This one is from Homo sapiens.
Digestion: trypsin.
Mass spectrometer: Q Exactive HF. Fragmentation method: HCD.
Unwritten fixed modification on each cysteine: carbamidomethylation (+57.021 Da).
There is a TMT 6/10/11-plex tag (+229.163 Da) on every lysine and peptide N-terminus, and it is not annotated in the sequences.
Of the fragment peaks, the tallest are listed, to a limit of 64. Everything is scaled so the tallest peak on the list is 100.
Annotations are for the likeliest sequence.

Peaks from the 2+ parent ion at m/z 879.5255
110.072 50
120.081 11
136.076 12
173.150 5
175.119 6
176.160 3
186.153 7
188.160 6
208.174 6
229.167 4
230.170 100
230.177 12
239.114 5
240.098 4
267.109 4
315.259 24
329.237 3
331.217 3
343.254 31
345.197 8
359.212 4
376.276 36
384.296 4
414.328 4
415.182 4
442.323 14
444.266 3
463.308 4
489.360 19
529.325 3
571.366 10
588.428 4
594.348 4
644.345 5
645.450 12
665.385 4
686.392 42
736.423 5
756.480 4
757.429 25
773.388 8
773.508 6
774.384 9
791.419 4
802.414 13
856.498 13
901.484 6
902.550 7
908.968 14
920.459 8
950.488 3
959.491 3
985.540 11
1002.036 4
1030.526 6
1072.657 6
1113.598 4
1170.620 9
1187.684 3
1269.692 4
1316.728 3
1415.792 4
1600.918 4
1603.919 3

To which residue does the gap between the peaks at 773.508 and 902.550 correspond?
The difference is 129.042, which corresponds to glutamate (E), residue mass 129.043.

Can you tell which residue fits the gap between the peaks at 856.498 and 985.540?
The gap is 129.042, which matches glutamate (E), residue mass 129.043.

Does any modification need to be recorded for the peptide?
No modifications to list.

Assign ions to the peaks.
376.276: y1 +K, 489.360: y2 +L, 588.428: y3 +V, 645.450: y4 +G, 773.508: y5 +Q, 902.550: y6 +E, 1072.657: y8 +AV, 1187.684: y9 +D, 594.348: y9++, 1316.728: y10 +E, 1415.792: y11 +V, 343.254: b1 +I, 442.323: b2 +V, 571.366: b3 +E, 686.392: b4 +D, 757.429: b5 +A, 856.498: b6 +V, 985.540: b7 +E, 1113.598: b8 +Q, 1170.620: b9 +G, 1269.692: b10 +V, 756.480: y5-NH3, 315.259: a1, 414.328: a2, 415.182: internal-VEDA, 230.170: cleaved tag

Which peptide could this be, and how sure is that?
IVEDAVEQGVLK, probability 0.99

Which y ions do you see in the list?
y1, y2, y3, y4, y5, y6, y8, y9, y10 and y11.

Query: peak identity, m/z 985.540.
Ion b7 is the peak at m/z 985.540: the first 7 residues (IVEDAVE), charge 1+.

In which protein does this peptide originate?
D-glutamate cyclase, mitochondrial (DGLUCY, Q7Z3D6), residues 386 to 397.

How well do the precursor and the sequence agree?
We calculate m/z 879.5243, so the error is +1.4 ppm.